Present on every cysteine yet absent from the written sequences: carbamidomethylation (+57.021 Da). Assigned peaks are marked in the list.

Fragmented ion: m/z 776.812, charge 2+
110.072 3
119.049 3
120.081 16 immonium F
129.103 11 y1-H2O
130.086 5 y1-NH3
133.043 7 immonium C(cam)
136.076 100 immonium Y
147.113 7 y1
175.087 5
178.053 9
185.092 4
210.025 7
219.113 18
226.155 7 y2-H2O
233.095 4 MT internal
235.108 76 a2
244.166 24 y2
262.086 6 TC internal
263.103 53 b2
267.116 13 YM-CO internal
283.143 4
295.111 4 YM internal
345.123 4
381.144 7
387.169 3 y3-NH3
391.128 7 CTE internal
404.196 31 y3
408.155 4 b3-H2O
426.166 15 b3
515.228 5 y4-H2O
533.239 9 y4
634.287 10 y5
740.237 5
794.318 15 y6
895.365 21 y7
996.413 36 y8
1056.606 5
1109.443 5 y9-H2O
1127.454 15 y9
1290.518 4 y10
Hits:
  DFYMTTCTECPK - 99%
PTMs: only the fixed ones
Bond coverage: 10 of 11
Measured neutral mass: 1551.609 Da
Order not fixed by the main ion series: D1-F2

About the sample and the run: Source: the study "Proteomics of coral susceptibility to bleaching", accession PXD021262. Experimental condition: organism: Montipora capitata; material: coral tissue and skeletal matrix. For digestion, trypsin was used. The spectra come from Q Exactive, and fragmentation was by HCD.